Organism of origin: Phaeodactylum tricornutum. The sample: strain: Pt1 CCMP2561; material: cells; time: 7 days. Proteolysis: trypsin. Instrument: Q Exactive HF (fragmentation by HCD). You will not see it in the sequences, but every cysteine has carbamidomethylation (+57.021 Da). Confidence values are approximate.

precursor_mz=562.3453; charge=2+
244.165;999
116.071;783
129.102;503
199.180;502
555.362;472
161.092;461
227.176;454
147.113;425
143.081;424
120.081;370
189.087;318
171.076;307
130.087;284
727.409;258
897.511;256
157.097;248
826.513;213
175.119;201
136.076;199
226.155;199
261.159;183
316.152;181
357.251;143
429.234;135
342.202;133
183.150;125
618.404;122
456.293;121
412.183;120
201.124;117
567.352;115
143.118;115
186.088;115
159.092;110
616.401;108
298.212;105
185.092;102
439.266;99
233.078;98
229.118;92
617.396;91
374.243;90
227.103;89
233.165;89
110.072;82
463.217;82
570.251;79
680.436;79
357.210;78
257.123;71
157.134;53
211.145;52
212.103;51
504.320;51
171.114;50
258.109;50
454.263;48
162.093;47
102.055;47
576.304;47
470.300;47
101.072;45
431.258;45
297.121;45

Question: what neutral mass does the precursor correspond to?
Subtract 1.00728 from the m/z and multiply the result by 2: 1122.676 Da.

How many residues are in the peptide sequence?
11 amino acid residues.

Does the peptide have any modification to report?
No, none.

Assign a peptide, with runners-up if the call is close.
1) LLAVGDVPALR - 99%

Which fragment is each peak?
| m/z | ion |
|---|---|
| 175.119 | y1 |
| 199.180 | a2 |
| 227.176 | b2 |
| 298.212 | b3 |
| 439.266 | y4-17 |
| 456.293 | y4 |
| 555.362 | y5 |
| 727.409 | y7 |
| 897.511 | y9 |

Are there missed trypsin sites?
Zero.

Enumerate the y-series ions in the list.
y1, y4, y5, y7 and y9.